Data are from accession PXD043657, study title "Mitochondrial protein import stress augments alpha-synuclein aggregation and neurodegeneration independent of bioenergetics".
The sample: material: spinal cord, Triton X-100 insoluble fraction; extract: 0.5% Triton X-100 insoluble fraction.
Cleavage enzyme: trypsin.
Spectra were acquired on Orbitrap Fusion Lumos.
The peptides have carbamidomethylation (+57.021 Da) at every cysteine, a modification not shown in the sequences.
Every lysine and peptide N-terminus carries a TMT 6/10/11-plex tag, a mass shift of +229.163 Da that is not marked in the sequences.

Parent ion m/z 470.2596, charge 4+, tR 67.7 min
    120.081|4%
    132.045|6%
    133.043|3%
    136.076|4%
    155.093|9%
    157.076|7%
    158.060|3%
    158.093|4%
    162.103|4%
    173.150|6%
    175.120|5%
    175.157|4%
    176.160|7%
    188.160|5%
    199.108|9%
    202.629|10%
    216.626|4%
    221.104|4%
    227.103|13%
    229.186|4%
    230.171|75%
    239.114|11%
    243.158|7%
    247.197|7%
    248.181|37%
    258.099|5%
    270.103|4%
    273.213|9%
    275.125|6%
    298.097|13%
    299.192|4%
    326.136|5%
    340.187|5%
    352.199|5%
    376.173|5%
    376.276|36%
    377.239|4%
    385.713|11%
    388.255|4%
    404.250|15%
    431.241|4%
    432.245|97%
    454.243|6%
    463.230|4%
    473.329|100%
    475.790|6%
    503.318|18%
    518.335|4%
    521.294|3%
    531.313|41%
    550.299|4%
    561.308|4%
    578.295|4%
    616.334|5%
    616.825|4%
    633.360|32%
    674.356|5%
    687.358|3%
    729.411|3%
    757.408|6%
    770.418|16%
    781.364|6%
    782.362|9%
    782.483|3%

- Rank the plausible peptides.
  W(+15.99)VPEITHHCPK 90%

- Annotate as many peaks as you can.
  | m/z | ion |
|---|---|
| 133.043 | imm. C(cam) |
| 199.108 | PE-28 internal |
| 221.104 | TH-18 internal |
| 227.103 | PE internal |
| 230.171 | tag ion |
| 239.114 | TH internal |
| 270.103 | HC-28 internal |
| 275.125 | HH internal |
| 298.097 | HC internal |
| 340.187 | PEI internal |
| 352.199 | ITH internal |
| 376.173 | THH internal |
| 376.276 | y_1 |
| 385.713 | y_4^2 |
| 404.250 | a_1 |
| 432.245 | b_1 |
| 454.243 | y_5^2 |
| 473.329 | y_2 |
| 503.318 | a_2 |
| 531.313 | b_2 |
| 561.308 | y_7^2 |
| 578.295 | PEITH internal |
| 616.334 | y_3-17 |
| 616.825 | y_8-18^2 |
| 633.360 | y_3 |
| 674.356 | y_9^2 |
| 729.411 | a_4 |
| 757.408 | b_4 |
| 770.418 | y_4 |